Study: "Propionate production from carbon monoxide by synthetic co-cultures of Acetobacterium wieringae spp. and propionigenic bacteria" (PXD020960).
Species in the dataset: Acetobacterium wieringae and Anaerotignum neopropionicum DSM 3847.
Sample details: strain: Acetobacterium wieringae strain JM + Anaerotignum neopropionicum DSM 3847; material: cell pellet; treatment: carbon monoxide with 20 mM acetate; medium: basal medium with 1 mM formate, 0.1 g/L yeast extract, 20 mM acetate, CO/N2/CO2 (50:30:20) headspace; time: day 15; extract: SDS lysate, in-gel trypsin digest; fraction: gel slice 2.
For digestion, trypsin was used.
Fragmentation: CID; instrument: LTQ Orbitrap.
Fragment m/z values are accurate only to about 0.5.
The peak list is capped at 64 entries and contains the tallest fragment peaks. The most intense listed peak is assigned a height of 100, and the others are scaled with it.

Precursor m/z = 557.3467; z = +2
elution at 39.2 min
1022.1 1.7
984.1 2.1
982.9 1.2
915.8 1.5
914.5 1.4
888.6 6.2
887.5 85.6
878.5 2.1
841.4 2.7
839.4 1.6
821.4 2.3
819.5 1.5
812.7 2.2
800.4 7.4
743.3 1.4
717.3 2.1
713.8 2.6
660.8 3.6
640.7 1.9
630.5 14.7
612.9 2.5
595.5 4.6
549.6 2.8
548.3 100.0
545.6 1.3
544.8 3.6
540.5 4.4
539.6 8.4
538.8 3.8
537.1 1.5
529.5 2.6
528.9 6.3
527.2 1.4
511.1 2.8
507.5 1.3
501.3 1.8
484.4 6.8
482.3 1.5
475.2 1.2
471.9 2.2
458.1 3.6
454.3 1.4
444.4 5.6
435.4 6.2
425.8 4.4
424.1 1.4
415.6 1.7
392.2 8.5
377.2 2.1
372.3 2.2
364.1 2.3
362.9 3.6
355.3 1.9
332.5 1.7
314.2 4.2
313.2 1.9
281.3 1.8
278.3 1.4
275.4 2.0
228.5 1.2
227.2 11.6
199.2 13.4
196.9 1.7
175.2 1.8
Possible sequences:
1) ILSGIELLGAK [very strong, 99%]
Molecular formula: C51H92N12O15
Backbone bonds with an ion: 4 of 10
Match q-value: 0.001
Protein match: Arginine biosynthesis bifunctional protein ArgJ (argJ, A0ABY6HDT3)
Position in protein: 126-136
Organism: Acetobacterium wieringae
Order not fixed by the main ion series: E6-K11
Matched peaks:
* 630.5 = y6
* 372.3 = y7^2+
* 800.4 = y8
* 887.5 = y9
* 444.4 = y9^2+
* 227.2 = b2
* 314.2 = b3
* 595.5 = b6-H2O
* 821.4 = b8-H2O
* 878.5 = b9-H2O
* 199.2 = a2
* 392.2 = y8-H2O^2+ or y8-NH3^2+
* 548.3 = p-H2O^2+
* 888.6 = y9 iso1